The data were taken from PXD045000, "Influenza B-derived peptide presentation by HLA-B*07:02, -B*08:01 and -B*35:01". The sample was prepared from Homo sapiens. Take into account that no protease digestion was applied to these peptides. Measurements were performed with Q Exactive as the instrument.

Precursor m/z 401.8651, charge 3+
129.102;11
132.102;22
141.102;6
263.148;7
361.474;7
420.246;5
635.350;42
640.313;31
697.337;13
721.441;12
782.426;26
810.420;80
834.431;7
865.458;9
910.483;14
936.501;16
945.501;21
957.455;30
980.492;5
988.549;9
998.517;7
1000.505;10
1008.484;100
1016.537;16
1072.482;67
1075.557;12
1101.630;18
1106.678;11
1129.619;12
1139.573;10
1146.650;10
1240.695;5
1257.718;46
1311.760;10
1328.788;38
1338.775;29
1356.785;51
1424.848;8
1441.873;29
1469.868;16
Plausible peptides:
- RPRDDGLM[Oxidation]DL (99%)
Modifications: oxidation on M8
Theoretical neutral mass: 1202.5714 Da
Precursor error: +1.7 ppm
Matched intensity: 43%
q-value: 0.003
Protein: C-myc promoter-binding protein (DENND4A, Q7Z401)
Position in protein: 533-542
Neutral mass: 1202.573 Da
Residues the ladder does not order: R1-D4
Annotated peaks:
129.102;11 <?>
132.102;22 <y1>
141.102;6 <?>
263.148;7 <b4++>
361.474;7 <?>
420.246;5 <?>
635.350;42 <?>
640.313;31 <b5>
697.337;13 <b6>
721.441;12 <?>
782.426;26 <a7>
810.420;80 <b7>
834.431;7 <?>
865.458;9 <?>
910.483;14 <?>
936.501;16 <?>
945.501;21 <?>
957.455;30 <b8>
980.492;5 <?>
988.549;9 <?>
998.517;7 <?>
1000.505;10 <?>
1008.484;100 <b9-CH4SO>
1016.537;16 <?>
1072.482;67 <b9>
1075.557;12 <?>
1101.630;18 <?>
1106.678;11 <?>
1129.619;12 <?>
1139.573;10 <?>
1146.650;10 <?>
1240.695;5 <?>
1257.718;46 <?>
1311.760;10 <?>
1328.788;38 <?>
1338.775;29 <?>
1356.785;51 <?>
1424.848;8 <?>
1441.873;29 <?>
1469.868;16 <?>